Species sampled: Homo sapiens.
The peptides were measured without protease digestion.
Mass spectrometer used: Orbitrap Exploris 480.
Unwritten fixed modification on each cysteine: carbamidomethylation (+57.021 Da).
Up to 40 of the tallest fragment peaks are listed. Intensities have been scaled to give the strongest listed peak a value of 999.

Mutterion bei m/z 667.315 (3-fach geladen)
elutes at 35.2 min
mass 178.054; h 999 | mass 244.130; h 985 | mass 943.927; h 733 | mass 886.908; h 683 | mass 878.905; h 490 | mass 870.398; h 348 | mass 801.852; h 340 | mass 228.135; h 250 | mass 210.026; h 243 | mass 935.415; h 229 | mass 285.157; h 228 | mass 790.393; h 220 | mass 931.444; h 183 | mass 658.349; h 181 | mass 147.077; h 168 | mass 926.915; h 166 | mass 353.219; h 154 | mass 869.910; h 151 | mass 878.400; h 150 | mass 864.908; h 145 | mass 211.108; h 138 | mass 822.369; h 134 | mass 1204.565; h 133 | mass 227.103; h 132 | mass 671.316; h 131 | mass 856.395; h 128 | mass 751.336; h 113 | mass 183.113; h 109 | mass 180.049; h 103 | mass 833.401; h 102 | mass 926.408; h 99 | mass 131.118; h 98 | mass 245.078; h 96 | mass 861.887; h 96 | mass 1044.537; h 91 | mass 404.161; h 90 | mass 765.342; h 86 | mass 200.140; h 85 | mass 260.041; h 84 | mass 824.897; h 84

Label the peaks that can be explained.
147.077 (y1), 244.130 (y2), 404.161 (y3), 931.444 (y8), 1044.537 (y9), 1204.565 (y10), 671.316 (y11^2+), 751.336 (y12^2+), 801.852 (y13^2+), 886.908 (y15^2+), 943.927 (y16^2+), 228.135 (b2), 285.157 (b3), 878.905 (b15^2+), 227.103 (y2-17), 878.400 (y15-17^2+), 935.415 (y16-17^2+), 211.108 (b2-17), 869.910 (b15-18^2+), 870.398 (b15-17^2+), 200.140 (a2)

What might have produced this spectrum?
INGITCHCINGRLSCPQ, very high

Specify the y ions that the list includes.
y1, y2, y3, y8, y9, y10, y11, y12, y13, y15 and y16.